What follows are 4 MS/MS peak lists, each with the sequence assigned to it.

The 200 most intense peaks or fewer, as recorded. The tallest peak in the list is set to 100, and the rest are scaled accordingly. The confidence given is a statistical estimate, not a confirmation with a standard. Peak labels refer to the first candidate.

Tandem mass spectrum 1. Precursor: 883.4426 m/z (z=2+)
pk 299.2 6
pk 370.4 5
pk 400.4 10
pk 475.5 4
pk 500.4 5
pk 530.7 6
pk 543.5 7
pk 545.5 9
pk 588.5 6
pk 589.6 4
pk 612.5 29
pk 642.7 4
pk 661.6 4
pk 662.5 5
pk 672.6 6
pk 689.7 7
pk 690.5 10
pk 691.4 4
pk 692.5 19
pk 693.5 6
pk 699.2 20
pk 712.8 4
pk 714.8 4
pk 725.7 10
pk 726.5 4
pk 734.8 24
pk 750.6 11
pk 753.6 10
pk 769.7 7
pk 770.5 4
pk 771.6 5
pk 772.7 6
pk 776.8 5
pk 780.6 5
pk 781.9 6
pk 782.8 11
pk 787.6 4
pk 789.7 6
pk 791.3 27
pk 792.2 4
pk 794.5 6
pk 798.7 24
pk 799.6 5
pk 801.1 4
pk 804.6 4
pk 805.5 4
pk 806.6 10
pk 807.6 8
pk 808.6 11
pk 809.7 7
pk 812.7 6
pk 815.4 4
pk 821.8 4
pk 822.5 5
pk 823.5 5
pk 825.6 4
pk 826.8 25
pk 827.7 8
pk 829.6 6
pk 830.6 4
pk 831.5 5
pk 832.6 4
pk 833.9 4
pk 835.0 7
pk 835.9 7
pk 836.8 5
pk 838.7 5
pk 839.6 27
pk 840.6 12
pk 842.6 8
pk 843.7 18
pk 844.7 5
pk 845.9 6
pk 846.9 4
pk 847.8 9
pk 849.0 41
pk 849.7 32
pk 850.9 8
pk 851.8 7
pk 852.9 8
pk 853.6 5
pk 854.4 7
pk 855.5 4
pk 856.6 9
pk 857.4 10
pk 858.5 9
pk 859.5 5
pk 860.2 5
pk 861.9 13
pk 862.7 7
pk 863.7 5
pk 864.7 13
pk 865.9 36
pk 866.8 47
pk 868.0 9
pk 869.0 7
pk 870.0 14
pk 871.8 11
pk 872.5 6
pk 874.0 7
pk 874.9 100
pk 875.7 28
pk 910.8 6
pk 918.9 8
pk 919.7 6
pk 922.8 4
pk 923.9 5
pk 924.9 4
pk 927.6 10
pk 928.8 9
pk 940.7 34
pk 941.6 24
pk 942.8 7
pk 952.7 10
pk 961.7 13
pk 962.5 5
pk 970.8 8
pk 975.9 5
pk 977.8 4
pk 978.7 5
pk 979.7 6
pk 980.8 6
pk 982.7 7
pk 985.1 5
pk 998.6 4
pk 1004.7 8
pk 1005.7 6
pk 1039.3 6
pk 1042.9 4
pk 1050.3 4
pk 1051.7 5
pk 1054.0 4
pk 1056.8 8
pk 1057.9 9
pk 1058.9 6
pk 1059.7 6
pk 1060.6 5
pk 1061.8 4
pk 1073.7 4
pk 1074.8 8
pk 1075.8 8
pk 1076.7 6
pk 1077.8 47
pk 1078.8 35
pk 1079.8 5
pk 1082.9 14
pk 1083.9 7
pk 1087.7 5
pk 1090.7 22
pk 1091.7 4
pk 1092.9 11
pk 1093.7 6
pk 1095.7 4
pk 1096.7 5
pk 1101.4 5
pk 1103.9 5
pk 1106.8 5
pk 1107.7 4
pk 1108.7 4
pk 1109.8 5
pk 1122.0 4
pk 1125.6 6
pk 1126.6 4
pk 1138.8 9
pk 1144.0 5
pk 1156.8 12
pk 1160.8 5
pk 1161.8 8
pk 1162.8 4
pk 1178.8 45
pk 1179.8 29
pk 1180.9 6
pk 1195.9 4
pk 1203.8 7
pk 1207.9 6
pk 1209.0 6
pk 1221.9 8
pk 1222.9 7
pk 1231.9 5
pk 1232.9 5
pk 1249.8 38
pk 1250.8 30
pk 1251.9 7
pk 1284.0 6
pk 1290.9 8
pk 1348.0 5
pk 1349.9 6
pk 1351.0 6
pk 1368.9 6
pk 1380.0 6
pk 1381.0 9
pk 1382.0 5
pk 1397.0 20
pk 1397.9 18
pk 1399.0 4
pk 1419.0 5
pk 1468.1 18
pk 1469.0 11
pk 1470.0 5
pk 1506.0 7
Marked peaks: 1077.8 -> y8; 1178.8 -> y9; 1249.8 -> y10; 1078.8 -> y8+i; 940.7 -> y7; 1250.8 -> y10+i; 1179.8 -> y9+i; 791.3 -> y13^2; 839.6 -> y6; 826.8 -> y14^2 or b8; 734.8 -> y12^2; 941.6 -> y7+i; 1397.0 -> y11; 699.2 -> y11^2; 692.5 -> y5; 1468.1 -> y12; 1397.9 -> y11+i; 840.6 -> y6+i; 808.6 -> b8-H2O; 1469.0 -> y12+i; 927.6 -> b9; 400.4 -> y3-NH3; 545.5 -> y4; 1074.8 -> b10; 1221.9 -> b11; 1056.8 -> b10-H2O; 1203.8 -> b11-H2O; 1222.9 -> b11+i; 693.5 -> y5+i; 672.6 -> b7-NH3; 1349.9 -> b12; 588.5 -> b6; 1351.0 -> b12+i; 500.4 -> b5-NH3; 1160.8 -> y9-H2O; 370.4 -> b4
Interpretation: NALAFATHTFFQQNR
Probability: 0.99

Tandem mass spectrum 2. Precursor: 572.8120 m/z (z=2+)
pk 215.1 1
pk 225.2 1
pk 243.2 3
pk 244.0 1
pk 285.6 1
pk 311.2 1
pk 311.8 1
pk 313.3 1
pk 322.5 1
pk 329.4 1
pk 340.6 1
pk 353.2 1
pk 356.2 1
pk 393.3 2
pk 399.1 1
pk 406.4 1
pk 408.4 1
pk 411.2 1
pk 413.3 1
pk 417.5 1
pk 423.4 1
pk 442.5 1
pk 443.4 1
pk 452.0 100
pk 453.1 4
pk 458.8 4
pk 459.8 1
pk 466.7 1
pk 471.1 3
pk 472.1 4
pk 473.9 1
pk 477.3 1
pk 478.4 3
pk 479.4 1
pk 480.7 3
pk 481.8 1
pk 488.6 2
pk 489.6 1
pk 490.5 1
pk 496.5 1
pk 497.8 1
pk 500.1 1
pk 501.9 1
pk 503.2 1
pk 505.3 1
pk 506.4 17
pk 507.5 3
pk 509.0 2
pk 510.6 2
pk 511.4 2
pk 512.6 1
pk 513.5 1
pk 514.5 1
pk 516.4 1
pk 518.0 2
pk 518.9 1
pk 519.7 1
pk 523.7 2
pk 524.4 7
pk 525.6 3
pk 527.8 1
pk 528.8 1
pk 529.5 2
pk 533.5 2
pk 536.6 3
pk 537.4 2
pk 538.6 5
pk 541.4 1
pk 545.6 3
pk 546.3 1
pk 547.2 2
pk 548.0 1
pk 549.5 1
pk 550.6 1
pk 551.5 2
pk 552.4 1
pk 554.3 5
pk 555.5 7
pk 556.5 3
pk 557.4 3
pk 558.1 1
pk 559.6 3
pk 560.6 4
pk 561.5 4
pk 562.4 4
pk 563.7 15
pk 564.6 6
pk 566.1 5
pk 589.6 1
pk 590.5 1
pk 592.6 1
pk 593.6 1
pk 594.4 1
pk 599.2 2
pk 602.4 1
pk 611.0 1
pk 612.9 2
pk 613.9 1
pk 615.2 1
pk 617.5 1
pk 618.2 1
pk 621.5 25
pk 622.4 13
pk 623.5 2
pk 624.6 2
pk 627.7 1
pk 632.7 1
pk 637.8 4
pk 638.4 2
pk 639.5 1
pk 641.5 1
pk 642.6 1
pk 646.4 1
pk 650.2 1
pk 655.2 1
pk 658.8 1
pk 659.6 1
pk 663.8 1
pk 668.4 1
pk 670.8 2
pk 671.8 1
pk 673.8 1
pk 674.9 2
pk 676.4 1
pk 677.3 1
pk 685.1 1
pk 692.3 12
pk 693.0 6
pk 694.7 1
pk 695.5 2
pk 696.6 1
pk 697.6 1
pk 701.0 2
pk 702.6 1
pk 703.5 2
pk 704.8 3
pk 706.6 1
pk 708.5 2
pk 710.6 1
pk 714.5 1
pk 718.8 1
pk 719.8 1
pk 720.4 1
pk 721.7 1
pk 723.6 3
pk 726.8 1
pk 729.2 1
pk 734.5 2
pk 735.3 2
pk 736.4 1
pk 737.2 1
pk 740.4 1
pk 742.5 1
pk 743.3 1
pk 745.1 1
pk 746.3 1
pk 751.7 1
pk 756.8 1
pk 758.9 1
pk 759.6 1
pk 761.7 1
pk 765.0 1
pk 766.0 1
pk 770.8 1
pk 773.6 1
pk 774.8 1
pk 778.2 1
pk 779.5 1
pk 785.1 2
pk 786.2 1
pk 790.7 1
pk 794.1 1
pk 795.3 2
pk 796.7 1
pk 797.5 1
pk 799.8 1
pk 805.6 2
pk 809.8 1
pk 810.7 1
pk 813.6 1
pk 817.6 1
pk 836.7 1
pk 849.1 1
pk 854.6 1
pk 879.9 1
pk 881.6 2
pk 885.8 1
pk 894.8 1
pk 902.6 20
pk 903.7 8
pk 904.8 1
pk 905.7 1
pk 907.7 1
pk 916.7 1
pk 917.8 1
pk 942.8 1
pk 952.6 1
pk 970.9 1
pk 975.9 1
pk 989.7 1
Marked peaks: 452.0 -> y7^2; 621.5 -> b6 or y4; 902.6 -> y7; 506.4 -> b5-H2O or y3-H2O; 563.7 -> precursor-H2O^2; 903.7 -> y7+i; 243.2 -> b2; 734.5 -> y5; 393.3 -> b4-H2O
Interpretation: EIPALPWYR
Probability: 0.95

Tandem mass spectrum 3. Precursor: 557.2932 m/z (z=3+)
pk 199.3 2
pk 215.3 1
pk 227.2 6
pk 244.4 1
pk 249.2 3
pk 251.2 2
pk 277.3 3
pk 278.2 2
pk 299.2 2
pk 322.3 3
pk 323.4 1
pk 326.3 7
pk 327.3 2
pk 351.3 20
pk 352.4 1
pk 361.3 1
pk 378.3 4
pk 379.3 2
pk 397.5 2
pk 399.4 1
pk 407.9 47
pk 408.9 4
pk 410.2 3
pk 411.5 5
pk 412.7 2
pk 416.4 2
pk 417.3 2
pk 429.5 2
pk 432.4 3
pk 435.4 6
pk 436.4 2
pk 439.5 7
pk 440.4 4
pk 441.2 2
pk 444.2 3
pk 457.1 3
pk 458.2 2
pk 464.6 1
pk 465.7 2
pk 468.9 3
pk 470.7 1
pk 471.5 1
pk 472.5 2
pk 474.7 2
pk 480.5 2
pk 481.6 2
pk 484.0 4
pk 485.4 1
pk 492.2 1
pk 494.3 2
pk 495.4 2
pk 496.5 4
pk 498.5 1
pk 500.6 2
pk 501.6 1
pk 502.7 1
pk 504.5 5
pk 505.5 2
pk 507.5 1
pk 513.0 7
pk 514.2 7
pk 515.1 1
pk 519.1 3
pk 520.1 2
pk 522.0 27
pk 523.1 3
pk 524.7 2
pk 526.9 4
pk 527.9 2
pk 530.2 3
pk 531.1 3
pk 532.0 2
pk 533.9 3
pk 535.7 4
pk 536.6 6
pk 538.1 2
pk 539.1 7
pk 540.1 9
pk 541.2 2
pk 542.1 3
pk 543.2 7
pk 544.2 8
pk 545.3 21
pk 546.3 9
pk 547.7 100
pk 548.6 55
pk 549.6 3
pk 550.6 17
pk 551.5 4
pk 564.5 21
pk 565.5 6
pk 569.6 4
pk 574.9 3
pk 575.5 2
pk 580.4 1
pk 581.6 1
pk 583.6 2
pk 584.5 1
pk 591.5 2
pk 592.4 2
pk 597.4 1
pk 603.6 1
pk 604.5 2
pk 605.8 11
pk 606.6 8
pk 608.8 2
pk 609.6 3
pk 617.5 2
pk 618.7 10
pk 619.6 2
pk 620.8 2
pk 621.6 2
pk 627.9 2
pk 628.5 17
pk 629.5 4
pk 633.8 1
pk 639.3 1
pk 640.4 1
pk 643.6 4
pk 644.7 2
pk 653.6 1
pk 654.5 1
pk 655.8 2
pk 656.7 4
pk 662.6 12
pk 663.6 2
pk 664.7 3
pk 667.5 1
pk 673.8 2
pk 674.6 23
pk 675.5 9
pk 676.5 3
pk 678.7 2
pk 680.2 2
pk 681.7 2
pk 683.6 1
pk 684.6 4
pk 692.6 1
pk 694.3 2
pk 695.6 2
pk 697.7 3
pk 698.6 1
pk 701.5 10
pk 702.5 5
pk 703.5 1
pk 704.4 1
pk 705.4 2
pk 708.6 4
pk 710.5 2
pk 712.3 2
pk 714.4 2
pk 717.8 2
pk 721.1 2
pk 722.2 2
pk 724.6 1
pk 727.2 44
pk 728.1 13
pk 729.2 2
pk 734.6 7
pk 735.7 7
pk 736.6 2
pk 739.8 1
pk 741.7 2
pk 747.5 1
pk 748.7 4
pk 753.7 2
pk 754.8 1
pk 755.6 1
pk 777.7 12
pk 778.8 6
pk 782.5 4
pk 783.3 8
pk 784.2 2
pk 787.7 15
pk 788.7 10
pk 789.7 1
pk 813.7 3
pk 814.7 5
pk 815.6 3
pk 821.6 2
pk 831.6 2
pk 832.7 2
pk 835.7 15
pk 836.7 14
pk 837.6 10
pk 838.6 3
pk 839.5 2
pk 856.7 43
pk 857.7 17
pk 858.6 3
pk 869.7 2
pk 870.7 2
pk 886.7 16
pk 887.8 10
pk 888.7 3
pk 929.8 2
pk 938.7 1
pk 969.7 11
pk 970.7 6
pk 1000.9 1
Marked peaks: 407.9 -> y6^2; 856.7 -> b7; 522.0 -> y8^2; 564.5 -> y4; 351.3 -> y5^2; 628.5 -> b5; 857.7 -> b7+i; 969.7 -> b8; 618.7 -> b10^2; 701.5 -> y5; 565.5 -> y4+i; 435.4 -> y3; 970.7 -> b8+i; 814.7 -> y6; 702.5 -> y5+i; 629.5 -> b5+i; 322.3 -> y2; 815.6 -> y6+i
Interpretation: LRENDLDIHELFR
Probability: 0.99

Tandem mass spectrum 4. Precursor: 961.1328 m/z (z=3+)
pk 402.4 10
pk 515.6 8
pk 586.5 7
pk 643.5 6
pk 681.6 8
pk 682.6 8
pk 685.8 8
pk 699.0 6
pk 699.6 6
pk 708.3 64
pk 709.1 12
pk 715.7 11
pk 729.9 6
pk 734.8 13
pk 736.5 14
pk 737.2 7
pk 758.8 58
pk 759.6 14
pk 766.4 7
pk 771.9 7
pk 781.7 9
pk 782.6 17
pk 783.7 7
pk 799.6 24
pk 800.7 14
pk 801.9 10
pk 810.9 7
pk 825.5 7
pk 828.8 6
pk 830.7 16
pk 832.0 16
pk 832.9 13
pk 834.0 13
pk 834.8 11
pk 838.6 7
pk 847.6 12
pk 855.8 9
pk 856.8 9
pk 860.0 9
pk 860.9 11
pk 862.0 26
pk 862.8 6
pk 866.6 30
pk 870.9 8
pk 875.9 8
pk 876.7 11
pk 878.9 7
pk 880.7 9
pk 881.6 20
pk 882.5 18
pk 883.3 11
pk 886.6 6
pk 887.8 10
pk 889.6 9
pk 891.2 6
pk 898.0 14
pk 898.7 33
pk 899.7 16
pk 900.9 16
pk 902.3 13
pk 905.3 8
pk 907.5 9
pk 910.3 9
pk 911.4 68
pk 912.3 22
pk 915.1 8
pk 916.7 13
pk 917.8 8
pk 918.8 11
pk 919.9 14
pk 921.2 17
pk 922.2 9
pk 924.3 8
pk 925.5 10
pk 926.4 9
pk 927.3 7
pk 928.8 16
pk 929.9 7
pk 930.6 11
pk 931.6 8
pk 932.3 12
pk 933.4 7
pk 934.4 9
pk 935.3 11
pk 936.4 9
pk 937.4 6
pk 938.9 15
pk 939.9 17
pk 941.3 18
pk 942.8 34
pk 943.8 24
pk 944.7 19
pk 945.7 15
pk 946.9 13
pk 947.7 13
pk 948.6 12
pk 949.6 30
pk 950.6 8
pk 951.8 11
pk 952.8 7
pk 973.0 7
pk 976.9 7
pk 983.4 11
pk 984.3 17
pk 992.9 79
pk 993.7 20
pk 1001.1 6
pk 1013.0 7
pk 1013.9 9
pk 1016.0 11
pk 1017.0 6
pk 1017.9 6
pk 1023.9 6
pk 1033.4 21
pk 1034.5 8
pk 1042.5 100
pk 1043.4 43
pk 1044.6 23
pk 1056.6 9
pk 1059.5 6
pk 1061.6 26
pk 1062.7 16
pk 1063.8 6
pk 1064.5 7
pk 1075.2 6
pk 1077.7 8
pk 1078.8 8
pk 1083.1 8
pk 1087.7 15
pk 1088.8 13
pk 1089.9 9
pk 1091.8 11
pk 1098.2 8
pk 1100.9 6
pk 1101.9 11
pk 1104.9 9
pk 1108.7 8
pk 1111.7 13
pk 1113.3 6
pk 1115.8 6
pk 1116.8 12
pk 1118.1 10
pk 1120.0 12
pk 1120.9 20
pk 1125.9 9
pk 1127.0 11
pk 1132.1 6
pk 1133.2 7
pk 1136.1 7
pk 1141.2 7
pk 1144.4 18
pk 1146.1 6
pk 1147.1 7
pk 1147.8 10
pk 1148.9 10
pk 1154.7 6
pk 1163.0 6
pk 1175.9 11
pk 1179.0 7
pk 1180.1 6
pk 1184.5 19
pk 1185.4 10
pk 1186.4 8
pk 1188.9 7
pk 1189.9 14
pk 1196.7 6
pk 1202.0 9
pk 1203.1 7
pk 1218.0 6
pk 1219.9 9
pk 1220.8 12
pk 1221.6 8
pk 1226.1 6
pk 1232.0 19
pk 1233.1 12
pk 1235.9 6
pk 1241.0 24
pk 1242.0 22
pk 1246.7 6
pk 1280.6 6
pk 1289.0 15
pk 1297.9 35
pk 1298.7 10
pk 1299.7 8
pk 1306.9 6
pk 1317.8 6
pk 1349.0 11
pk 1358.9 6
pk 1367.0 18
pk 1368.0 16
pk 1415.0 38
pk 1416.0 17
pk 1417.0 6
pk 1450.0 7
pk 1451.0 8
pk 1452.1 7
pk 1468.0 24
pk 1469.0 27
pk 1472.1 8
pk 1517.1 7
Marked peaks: 1042.5 -> y18^2; 992.9 -> y17^2; 911.4 -> y16^2; 708.3 -> y12^2; 758.8 -> y13^2; 1415.0 -> y12; 898.7 -> b9; 1469.0 -> b14+i; 1061.6 -> b10; 1241.0 -> b23^2; 799.6 -> b8; 1468.0 -> b14; 1184.5 -> y21^2 or b22^2; 1367.0 -> b13; 1416.0 -> y12+i; 899.7 -> b9+i; 830.7 -> y7; 1368.0 -> b13+i; 1062.7 -> b10+i; 1087.7 -> y9; 800.7 -> b8+i; 1088.8 -> y9+i; 734.8 -> b14^2; 715.7 -> y6; 1091.8 -> y19^2; 1148.9 -> b21^2; 402.4 -> y3; 1219.9 -> b12; 586.5 -> y5; 1188.9 -> y10; 643.5 -> b6; 1317.8 -> y11
Interpretation: ATDLNQGVVYGTFTPETQEDEALINR
Probability: 0.99

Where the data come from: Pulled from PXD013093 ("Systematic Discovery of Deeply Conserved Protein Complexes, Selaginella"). Sampled organism(s): Selaginella moellendorffii. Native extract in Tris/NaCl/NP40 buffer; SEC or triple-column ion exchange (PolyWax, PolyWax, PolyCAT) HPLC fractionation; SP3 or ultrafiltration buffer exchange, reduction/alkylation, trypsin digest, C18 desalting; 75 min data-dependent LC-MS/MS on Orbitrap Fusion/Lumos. Protease: trypsin. For these measurements the instrument was Orbitrap Fusion Lumos. Fragment masses are of low resolution, good to about 0.5 m/z.